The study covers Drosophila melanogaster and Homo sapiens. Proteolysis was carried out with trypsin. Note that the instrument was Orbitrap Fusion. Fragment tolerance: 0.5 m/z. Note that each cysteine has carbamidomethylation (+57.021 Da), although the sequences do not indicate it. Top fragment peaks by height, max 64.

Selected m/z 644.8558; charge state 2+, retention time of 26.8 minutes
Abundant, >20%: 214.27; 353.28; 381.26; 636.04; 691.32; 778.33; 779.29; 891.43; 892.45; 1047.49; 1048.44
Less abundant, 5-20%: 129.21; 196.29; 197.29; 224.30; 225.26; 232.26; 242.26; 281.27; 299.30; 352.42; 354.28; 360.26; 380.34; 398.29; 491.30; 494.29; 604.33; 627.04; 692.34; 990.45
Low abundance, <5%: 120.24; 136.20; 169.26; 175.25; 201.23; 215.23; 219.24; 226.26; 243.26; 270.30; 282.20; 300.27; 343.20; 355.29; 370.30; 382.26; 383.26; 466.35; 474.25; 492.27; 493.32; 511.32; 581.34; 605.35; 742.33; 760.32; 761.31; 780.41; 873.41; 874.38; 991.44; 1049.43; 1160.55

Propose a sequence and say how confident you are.
QLGVLSSIMQGR
ID confidence: 0.99

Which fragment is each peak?
m/z 175.25: y1
m/z 232.26: y2
m/z 360.26: y3
m/z 491.30: y4
m/z 604.33: y5
m/z 691.32: y6
m/z 778.33: y7
m/z 891.43: y8
m/z 990.45: y9
m/z 1047.49: y10
m/z 1160.55: y11
m/z 242.26: b2
m/z 299.30: b3
m/z 398.29: b4
m/z 511.32: b5
m/z 343.20: y3-NH3
m/z 474.25: y4-NH3
m/z 760.32: y7-H2O
m/z 873.41: y8-H2O
m/z 224.30: b2-H2O
m/z 281.27: b3-H2O
m/z 380.34: b4-H2O
m/z 381.26: b4-NH3
m/z 493.32: b5-H2O
m/z 494.29: b5-NH3
m/z 581.34: b6-NH3
m/z 214.27: a2
m/z 370.30: a4
m/z 636.04: precursor-H2O++
m/z 382.26: b4-NH3 isotope
m/z 492.27: y4 isotope
m/z 605.35: y5 isotope
m/z 692.34: y6 isotope
m/z 779.29: y7 isotope
m/z 892.45: y8 isotope
m/z 991.44: y9 isotope
m/z 1048.44: y10 isotope

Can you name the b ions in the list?
b2, b3, b4 and b5.